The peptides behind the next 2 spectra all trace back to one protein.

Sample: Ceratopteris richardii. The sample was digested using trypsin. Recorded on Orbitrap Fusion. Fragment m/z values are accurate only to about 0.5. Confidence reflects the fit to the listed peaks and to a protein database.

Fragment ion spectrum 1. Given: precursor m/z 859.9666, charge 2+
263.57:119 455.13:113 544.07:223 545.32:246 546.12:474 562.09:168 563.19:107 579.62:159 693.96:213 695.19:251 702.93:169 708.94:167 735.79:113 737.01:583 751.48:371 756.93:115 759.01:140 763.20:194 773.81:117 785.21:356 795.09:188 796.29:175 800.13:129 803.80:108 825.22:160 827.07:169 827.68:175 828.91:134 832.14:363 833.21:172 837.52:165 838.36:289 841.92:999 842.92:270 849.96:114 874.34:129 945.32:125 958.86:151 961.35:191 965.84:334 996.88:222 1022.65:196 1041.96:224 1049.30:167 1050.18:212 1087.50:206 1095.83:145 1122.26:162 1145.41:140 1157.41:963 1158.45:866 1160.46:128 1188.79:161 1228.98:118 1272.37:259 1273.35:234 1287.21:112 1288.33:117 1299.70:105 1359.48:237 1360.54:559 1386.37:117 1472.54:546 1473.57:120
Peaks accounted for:
y11: 1157.41
y11 M+1: 1158.45
y14 2+: 737.01
y14: 1472.54
y12: 1272.37
y13: 1359.48
y12 M+1: 1273.35
b5-H2O: 544.07
y9: 961.35
b5: 562.09
y8: 874.34
y14 M+1: 1473.57
Suggested sequence: FVLSDPVSTLDLVDAK
How sure: almost certain

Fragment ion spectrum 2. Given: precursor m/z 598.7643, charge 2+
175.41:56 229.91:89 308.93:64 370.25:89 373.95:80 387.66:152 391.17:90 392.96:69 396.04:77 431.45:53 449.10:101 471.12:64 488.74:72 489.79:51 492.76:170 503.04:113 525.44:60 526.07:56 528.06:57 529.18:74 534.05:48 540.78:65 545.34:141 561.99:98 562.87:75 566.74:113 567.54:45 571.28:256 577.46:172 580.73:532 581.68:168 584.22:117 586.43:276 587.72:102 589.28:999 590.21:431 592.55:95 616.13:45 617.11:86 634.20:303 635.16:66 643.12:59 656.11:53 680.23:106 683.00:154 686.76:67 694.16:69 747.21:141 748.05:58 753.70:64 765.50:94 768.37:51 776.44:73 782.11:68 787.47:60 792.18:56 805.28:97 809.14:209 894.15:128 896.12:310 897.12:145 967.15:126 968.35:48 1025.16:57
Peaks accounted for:
precursor-H2O 2+: 589.28
y8: 896.12
y7: 809.14
b4: 387.66
y8 M+1: 897.12
y9: 967.15
b5: 503.04
b2: 229.91
y3: 392.96
y6: 694.16
y7-NH3: 792.18
Suggested sequence: NDASDTSIAM[Oxidation]R
How sure: almost certain

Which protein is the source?
CBM20 domain-containing protein (KP509_04G019300, A0A8T2UUW0).

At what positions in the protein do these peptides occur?
NDASDTSIAMR (512-522), FVLSDPVSTLDLVDAK (832-847).

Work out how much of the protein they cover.
2% of the protein: 27 of 1171 residues.